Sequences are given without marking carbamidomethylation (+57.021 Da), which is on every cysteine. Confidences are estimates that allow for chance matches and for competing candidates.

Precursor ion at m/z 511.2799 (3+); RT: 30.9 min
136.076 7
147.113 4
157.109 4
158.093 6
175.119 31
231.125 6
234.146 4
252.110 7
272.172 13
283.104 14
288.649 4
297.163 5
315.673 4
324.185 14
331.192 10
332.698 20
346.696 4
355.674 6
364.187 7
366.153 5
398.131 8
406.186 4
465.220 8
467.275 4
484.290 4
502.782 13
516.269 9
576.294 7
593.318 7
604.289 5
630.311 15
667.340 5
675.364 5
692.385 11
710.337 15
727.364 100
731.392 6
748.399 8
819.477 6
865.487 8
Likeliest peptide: VKHNNVIPNGHFR
Confidence: 0.99
Chemical formula: C68H106N24O17
Matched intensity: 61%
Cleavages seen: 6 of 12
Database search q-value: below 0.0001
Protein match: 60S ribosomal protein L13 (KK1_012800, A0A151THG5)
Position in protein: 2-14
Measured neutral mass: 1530.818 Da
Fragment assignments:
157.109  y1-H2O
158.093  y1-NH3
175.119  y1
252.110  HN internal
288.649  b5-NH3^2
297.163  b5^2
346.696  b6^2
355.674  y6-NH3^2
364.187  y6^2
366.153  HNN internal
406.186  PNGH internal
465.220  HNNV internal
516.269  y4
576.294  b5-NH3
593.318  b5
630.311  y5
675.364  b6-NH3
692.385  b6
710.337  y6-NH3
727.364  y6

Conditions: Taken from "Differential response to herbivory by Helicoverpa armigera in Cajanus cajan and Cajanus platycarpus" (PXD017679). Derived from Cajanus cajan. Sample conditions: material: leaf. Cleaved with trypsin. Instrument of acquisition: Q Exactive HF.